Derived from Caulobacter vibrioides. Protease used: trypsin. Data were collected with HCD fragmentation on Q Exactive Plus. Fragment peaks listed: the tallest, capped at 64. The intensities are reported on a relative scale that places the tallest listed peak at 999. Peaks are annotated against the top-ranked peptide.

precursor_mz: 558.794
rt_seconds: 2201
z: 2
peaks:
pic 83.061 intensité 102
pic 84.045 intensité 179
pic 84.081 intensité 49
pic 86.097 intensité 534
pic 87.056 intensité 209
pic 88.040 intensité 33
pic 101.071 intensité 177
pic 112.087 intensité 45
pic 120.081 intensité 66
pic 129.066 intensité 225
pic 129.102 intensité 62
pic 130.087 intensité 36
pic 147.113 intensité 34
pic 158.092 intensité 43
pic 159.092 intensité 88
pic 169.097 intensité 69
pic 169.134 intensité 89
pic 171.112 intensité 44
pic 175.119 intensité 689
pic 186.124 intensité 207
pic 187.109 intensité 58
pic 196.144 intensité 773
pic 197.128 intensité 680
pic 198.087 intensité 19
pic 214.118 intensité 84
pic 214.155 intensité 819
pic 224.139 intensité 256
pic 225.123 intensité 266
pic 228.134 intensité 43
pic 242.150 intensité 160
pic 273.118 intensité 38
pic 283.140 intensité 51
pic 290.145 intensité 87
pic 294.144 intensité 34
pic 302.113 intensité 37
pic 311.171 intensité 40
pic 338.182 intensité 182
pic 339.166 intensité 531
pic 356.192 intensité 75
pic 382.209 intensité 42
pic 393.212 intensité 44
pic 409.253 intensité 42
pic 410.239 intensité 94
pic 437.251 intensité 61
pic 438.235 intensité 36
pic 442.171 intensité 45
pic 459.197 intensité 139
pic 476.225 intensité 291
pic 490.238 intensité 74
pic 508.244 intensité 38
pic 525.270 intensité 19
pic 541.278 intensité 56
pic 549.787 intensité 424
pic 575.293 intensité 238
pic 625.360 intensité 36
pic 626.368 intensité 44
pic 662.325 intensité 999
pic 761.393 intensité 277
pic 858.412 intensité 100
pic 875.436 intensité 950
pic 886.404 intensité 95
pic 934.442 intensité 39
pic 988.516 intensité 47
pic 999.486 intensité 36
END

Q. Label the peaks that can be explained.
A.
* 84.05 = Q-NH3 immonium
* 86.10 = L/I immonium
* 87.06 = N immonium
* 88.04 = D immonium
* 101.07 = a1
* 112.09 = R-NH3 immonium
* 158.09 = y1-NH3
* 159.09 = W immonium
* 169.10 = internal VS-H2O
* 175.12 = y1
* 186.12 = internal NV-CO
* 187.11 = internal VS
* 214.12 = internal NV
* 214.16 = a2
* 224.14 = b2-H2O
* 225.12 = b2-NH3
* 228.13 = internal IN
* 242.15 = b2
* 273.12 = y2-NH3
* 290.15 = y2
* 302.11 = internal WD
* 338.18 = b3-H2O
* 339.17 = b3-NH3
* 356.19 = b3
* 437.25 = b4-H2O
* 438.24 = b4-NH3
* 459.20 = y3-NH3
* 476.23 = y3
* 525.27 = b5-NH3
* 549.79 = precursor-H2O++
* 575.29 = y4
* 662.33 = y5
* 761.39 = y6
* 858.41 = y7-NH3
* 875.44 = y7
* 988.52 = y8

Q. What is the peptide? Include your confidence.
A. QINVSVWDR
Match probability: 0.99
Competing matches: none

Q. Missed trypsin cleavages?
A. No, none.

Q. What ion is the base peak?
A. That peak, m/z 662.325, is y5: the last 5 residues (SVWDR), charge 1+.

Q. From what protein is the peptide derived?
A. Ribosome-recycling factor (frr, B8GWS0), residues 67 to 75.

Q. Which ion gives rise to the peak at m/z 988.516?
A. m/z 988.516 is due to y8, that is, the last 8 residues (INVSVWDR), charge 1+.